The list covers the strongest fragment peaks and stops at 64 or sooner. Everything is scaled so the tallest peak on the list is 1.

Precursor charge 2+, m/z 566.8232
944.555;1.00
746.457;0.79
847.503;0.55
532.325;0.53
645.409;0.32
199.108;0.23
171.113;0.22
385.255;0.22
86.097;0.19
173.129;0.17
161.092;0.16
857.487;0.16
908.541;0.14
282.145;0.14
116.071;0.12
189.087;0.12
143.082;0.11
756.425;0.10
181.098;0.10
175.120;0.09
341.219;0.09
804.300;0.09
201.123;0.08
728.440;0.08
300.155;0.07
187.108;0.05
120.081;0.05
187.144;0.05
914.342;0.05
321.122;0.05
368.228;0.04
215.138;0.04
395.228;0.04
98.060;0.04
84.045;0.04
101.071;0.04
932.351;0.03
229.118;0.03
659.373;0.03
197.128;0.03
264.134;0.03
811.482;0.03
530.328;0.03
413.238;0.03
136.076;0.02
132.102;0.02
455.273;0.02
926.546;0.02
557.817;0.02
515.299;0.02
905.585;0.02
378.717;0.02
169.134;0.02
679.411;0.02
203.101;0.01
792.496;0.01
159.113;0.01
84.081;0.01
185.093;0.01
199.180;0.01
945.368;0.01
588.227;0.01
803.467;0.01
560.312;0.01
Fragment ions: 175.120 = y1, 385.255 = y3, 532.325 = y4, 645.409 = y5, 746.457 = y6, 847.503 = y7, 944.555 = y8, 189.087 = b2, 368.228 = y3-NH3, 515.299 = y4-NH3, 728.440 = y6-H2O, 926.546 = y8-H2O, 161.092 = a2, 557.817 = parent-H2O++, 171.113 = TP-CO internal, 181.098 = TP-H2O internal, 187.144 = TI-CO internal, 197.128 = TI-H2O internal, 199.108 = TP internal, 215.138 = TI internal, 282.145 = TPT-H2O internal, 300.155 = TPT internal, 413.238 = PTTI internal, 560.312 = PTTIF internal, 86.097 = L/I immonium, 120.081 = F immonium
Proposed sequence: STPTTIFPIR, probability 0.99
PTMs: none
Elemental formula: C52H85N13O15
Mass error: +2.7 ppm
Matched intensity: 74%
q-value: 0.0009
Protein: THO complex subunit 6 (THOC6, Q86W42)
Measured neutral mass: 1131.632 Da
Order taken from the database: S1-T2, P8-I9

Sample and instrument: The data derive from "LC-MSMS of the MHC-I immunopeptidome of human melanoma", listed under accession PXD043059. Source species: Homo sapiens. Conditions of this sample: extract: MHC class I immunoprecipitated peptides. No protease step here; the peptides were measured undigested. The instrument in this experiment was orbitrap.